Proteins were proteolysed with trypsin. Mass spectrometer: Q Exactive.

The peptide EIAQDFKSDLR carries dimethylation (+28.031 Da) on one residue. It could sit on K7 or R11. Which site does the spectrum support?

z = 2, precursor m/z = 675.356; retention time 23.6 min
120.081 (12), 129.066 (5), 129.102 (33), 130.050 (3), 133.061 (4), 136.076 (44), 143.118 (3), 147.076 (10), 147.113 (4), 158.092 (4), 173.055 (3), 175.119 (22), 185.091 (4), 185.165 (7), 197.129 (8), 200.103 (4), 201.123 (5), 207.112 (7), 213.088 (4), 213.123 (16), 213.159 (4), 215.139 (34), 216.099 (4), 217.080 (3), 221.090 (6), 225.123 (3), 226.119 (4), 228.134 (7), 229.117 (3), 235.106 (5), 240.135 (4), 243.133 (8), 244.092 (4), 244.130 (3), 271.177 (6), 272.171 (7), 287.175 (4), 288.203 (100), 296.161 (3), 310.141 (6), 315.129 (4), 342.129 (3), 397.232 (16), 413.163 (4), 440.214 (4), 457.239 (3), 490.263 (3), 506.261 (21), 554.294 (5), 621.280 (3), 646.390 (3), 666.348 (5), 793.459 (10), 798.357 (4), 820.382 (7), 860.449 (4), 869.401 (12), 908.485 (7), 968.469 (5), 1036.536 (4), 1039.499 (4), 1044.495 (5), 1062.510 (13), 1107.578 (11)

K7 is the site: EIAQDFK[Dimethyl]SDLR. K7 accounts for y1 at 175.119, y2 at 288.203 and b9 at 1062.510, which R11 cannot do.

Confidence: 0.90
Matched peaks:
288.203	y2
215.139	a2
175.119	y1
506.261	internal DFK[Dimethyl]S
397.232	y6^2
1062.510	b9
120.081	immonium F
1107.578	y9
793.459	y6
243.133	b2
908.485	y7
271.177	y2-NH3
201.123	internal DL-CO
554.294	y9^2
1044.495	b9-H2O
666.348	prec-H2O^2
158.092	y1-NH3
315.129	internal AQD
1036.536	y8
860.449	b7
216.099	internal QD-CO
244.092	internal QD
200.103	internal AQ
490.263	y4
229.117	internal DL
225.123	b2-H2O
296.161	b3-H2O
646.390	y5